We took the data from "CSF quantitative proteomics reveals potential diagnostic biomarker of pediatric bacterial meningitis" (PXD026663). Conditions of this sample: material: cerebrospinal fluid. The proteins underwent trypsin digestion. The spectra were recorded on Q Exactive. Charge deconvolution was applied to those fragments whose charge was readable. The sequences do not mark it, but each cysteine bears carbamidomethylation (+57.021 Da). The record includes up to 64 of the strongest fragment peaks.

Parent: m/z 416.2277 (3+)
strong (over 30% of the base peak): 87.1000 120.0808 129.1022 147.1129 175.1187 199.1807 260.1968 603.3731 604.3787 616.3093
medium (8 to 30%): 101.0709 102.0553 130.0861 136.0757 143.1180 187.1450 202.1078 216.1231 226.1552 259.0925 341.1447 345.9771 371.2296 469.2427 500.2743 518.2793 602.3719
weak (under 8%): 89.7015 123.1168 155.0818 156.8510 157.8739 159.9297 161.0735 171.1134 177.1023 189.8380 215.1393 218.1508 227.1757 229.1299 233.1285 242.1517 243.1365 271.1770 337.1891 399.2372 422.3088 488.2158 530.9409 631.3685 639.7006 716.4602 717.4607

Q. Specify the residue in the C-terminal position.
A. K, lysine.

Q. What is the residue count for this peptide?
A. A total of 10 residues.

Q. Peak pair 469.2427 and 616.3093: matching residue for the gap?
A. Taking the difference yields 147.0666, in agreement with phenylalanine (F), residue mass 147.0684.

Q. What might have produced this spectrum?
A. KPQDFLEELK, confident, 99%

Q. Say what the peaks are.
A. 101.0709 = immonium Q, 102.0553 = immonium E, 120.0808 = immonium F, 129.1022 = y1-H2O, 130.0861 = y1-NH3, 147.1129 = y1, 226.1552 = b2, 260.1968 = y2, 337.1891 = b3-NH3, 341.1447 = int PQD, 371.2296 = y3-H2O, 469.2427 = b4, 488.2158 = int PQDF, 500.2743 = y4-H2O, 518.2793 = y4, 616.3093 = b5, 631.3685 = y5

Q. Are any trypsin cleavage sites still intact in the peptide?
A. None present.

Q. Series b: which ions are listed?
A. b2, b4 and b5.

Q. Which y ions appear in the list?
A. y1, y2, y4 and y5.